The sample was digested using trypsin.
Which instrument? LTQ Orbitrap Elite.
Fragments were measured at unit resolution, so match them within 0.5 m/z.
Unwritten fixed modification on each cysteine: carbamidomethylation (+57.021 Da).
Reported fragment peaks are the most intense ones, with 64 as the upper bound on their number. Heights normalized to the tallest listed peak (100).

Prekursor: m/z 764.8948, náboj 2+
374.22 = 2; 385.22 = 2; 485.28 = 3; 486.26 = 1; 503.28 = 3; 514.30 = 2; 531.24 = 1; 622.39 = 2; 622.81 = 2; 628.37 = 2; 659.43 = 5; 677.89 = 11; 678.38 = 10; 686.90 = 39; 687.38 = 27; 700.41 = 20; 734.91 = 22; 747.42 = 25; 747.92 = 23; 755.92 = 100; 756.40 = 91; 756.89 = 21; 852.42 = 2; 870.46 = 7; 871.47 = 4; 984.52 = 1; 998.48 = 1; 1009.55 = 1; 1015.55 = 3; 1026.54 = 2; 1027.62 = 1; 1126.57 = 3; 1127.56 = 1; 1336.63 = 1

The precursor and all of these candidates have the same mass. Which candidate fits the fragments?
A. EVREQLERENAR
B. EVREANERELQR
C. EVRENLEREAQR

C
The b and y ion matches total 5 for A, 6 for B and 11 for C.

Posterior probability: 99%
Peak labels: {"374.22": "y3", "503.28": "y4", "659.43": "y5", "1015.55": "y8", "700.41": "y11²⁺", "385.22": "b3", "514.30": "b4", "628.37": "b5", "870.46": "b7", "1026.54": "b8", "677.89": "b11²⁺", "485.28": "y4-H2O", "1126.57": "y9-H2O", "852.42": "b7-H2O", "1009.55": "b8-NH3", "755.92": "p-H2O²⁺", "871.47": "b7 13C", "1027.62": "b8 13C"}